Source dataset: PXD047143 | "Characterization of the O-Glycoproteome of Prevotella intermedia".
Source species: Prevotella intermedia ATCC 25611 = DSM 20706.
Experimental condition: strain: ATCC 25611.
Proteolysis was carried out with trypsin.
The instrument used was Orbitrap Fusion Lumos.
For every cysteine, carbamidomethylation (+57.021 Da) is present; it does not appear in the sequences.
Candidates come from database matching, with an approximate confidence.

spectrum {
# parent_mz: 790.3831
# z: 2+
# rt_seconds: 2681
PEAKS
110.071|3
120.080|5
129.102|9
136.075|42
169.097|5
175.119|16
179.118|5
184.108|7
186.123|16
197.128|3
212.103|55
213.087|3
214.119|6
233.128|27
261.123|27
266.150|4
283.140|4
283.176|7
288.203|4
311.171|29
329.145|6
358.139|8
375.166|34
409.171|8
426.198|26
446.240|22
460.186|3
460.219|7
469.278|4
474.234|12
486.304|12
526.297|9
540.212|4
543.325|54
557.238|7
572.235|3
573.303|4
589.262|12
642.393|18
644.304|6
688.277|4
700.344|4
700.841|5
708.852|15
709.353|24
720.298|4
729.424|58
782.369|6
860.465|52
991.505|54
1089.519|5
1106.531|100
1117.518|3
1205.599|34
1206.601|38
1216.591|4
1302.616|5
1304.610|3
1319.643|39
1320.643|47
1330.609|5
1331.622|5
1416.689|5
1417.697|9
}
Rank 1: YPNVDMMSVGPTLR
Est. probability: 99%
Other possibilities: -
Modified residues: none; Molecular formula: C68H110N18O21S2; Monoisotopic mass: 1578.7534 Da; Mass error: -1.1 ppm; Share of listed intensity explained: 89%; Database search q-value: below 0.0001; Neutral mass: 1578.752 Da
Fragment matches: 1106.53 y10 | 729.42 y7 | 212.10 int. PN | 543.33 y5 | 991.51 y9 | 860.47 y8 | 1320.64 y12 13C | 136.08 imm(Y) | 1319.64 y12 | 1206.60 y11 13C | 1205.60 y11 | 375.17 b3 | 311.17 int. PNV | 233.13 a2 | 261.12 b2 | 426.20 int. PNVD | 709.35 y13++ 13C | 446.24 a4 | 642.39 y6 | 175.12 y1 | 186.12 int. NV-CO | 708.85 y13++ | 474.23 b4 | 589.26 b5 | 486.30 y4 | 526.30 y5-NH3 | 358.14 b3-NH3 | 557.24 int. PNVDM | 184.11 int. PN-CO | 329.15 int. NVD | 214.12 int. NV | 1302.62 y12-NH3 | 700.84 y13-NH3++ 13C | 1416.69 y13 | 469.28 y4-NH3 | 288.20 y2 | 688.28 int. PNVDMM | 700.34 y13-NH3++ | 720.30 b6 | 572.24 b5-NH3 | 460.19 int. NVDM